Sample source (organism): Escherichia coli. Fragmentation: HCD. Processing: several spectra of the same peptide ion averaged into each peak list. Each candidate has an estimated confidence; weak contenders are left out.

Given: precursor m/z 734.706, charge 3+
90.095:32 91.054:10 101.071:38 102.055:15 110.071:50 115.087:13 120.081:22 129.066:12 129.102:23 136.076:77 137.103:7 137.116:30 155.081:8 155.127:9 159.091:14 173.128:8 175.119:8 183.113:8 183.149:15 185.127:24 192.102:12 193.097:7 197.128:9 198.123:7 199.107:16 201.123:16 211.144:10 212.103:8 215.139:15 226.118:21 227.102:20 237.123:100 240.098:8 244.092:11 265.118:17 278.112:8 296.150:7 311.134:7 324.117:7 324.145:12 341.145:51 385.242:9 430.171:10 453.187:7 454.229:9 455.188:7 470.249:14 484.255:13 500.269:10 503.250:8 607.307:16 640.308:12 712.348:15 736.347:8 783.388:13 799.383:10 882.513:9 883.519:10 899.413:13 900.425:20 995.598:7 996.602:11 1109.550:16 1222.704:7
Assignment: VTNPEK(+8)YLYSVTSPDDSLR(+10) [good, 90%]
Monoisotopic mass: 2201.0971 Da; Bonds covered: 7 of 18; Protein: Modulator of FtsH protease HflK (hflK, P0ABC7); Protein positions: 167-185; Protein's organism: Escherichia coli; Residues the ladder does not order: V1-T2, N3-V11, P14-D15, S17-L18
Interpreted peaks: 102.055 = E immonium; 136.076 = Y immonium; 173.128 = a2; 183.113 = b2-H2O; 185.127 = y1; 201.123 = b2; 385.242 = y3; 500.269 = y4; 712.348 = y6; 799.383 = y7; 900.425 = y8